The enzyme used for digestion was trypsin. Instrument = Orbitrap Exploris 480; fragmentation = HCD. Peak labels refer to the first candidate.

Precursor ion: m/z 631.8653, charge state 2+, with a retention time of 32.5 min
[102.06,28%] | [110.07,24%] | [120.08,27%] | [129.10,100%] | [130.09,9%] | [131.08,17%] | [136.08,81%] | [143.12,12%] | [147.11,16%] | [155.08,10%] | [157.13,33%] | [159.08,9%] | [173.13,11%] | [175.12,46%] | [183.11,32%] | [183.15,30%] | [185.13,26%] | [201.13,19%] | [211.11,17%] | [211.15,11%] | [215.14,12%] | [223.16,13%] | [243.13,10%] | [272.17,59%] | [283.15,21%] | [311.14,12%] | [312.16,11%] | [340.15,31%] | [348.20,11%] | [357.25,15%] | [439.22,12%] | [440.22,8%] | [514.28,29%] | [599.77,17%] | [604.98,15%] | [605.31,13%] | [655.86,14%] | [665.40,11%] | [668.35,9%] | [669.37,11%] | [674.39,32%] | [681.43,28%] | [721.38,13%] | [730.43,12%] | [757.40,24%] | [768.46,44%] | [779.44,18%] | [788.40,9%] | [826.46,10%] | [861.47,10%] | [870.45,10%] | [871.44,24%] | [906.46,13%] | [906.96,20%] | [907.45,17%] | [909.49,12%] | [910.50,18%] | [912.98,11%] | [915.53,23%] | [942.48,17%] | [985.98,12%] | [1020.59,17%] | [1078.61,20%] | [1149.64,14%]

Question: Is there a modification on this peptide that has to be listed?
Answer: No.

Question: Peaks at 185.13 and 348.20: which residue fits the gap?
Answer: Subtraction gives 163.07, which matches the residue mass of tyrosine (Y) (163.06).

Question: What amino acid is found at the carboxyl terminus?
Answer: K = lysine.

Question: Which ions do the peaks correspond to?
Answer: imm F at 120.08 | y(1)-H2O at 129.10 | y(1)-NH3 at 130.09 | imm Y at 136.08 | y(1) at 147.11 | a(2) at 157.13 | b(2) at 185.13 | b(3) at 348.20 | y(3) at 357.25 | y(6) at 681.43 | y(7) at 768.46 | b(8) at 906.46 | y(8) at 915.53 | y(9) at 1078.61 | y(10) at 1149.64

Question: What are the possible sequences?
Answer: IAYFSPLNPLK
Assignment confidence: 0.99

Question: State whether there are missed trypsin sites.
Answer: No missed cleavages.

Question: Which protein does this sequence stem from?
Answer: Glycosyl transferase, family 1 (DEACI_0194, A0A8S0W1M8), residues 3 to 13.